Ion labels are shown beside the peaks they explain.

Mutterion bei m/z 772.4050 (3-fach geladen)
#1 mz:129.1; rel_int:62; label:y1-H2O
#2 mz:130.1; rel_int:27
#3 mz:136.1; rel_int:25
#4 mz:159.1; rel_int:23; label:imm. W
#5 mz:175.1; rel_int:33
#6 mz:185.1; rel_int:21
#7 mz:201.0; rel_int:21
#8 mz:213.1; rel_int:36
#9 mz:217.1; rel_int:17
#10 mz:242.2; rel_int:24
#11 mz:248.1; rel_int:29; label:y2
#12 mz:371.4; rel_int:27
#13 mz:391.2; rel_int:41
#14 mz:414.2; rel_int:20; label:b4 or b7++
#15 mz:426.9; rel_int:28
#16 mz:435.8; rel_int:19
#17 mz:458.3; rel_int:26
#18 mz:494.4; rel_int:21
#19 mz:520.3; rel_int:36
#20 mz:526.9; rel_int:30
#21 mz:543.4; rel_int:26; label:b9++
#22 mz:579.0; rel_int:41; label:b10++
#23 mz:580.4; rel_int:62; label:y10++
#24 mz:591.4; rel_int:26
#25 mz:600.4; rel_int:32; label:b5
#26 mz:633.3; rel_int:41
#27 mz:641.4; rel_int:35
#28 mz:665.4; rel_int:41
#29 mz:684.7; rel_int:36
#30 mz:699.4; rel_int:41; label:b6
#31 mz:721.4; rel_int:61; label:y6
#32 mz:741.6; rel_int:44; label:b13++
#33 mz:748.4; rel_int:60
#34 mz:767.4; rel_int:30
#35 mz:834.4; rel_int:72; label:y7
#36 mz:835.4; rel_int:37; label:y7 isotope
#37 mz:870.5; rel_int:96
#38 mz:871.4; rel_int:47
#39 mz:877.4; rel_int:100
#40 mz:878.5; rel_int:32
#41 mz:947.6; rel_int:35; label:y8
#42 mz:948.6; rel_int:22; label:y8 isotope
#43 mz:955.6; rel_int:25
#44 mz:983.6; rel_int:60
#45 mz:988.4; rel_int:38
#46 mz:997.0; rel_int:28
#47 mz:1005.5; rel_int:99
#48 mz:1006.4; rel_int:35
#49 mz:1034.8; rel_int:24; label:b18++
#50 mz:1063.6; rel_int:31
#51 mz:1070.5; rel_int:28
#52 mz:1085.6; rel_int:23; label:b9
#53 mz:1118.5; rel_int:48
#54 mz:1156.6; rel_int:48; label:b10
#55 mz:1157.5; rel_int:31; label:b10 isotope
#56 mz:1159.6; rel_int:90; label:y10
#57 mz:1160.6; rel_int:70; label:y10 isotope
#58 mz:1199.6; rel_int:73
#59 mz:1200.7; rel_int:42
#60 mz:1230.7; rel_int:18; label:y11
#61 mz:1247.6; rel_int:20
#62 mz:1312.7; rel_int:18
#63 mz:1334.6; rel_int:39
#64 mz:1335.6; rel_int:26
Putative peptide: KGLDWVKEEAPDILCLQETK
Match confidence: 0.90
Next best: nothing close
PTMs: none
Chemical formula: C103H167N25O33S
Theoretical neutral mass: 2314.1879 Da
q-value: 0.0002
Source protein: DNA repair nuclease/redox regulator APEX1 (Apex1, P28352)
Organism: Mus musculus
Precursor neutral mass: 2314.193 Da
Residues whose order the peaks leave open: K1-W5, K7-E9, P11-D12, C15-E18, T19-K20

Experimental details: Species: Mus musculus. Conditions of this sample: strain: TX1072 female embryonic stem cell line or derived clone; material: embryonic stem cell nuclear extract; extract: anti-FLAG immunoprecipitation, on-bead digest. The proteins had been digested by trypsin. Instrument: Orbitrap Fusion, HCD. Fragment m/z values are accurate only to about 0.5.